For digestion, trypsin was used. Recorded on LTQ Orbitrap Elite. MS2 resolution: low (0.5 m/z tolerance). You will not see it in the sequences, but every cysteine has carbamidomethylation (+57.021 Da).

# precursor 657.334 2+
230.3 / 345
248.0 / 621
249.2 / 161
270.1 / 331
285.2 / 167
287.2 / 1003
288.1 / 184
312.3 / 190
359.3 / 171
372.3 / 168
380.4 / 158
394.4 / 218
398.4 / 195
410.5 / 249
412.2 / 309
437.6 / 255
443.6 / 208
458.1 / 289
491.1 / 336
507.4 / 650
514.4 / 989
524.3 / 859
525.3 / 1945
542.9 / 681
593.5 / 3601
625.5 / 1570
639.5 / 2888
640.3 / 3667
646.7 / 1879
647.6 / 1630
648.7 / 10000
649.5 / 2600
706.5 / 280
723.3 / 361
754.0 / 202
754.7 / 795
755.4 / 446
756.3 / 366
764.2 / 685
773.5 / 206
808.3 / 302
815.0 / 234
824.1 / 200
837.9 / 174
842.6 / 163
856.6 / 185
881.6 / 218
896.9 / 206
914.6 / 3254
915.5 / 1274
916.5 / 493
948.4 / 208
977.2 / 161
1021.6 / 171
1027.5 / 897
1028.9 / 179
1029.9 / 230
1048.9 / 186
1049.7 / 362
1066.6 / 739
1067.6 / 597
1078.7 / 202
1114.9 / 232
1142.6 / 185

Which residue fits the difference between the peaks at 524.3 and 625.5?
The residue matching the gap of 101.2 is threonine (T), residue mass 101.0.

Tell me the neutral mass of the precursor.
In daltons, 1312.653, from (m/z − 1.00728) × 2.

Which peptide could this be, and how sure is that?
NGDICETSGK[Label:2H(4)]PK[Label:2H(4)] (prob. 0.99)

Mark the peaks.
- 648.7: precursor-H2O²⁺
- 914.6: y8
- 625.5: y6
- 915.5: y8 iso1
- 287.2: b3
- 514.4: y9²⁺
- 1027.5: y9
- 524.3: y5
- 1066.6: b10
- 507.4: y5-NH3
- 1067.6: b10 iso1
- 1049.7: b10-NH3
- 230.3: y2-H2O
- 270.1: b3-NH3
- 773.5: b7-NH3
- 380.4: y3

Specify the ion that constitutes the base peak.
m/z: 648.7 | Ion: precursor-H2O²⁺ | Description: the whole peptide after loss of water

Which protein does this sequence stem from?
Survival motor neuron protein (SMN1, Q16637), residues 56 to 67.

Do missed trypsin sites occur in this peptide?
There are none.

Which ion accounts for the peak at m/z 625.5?
At m/z 625.5 the ion is y6, which denotes the last 6 residues (TSGKPK), charge 1+.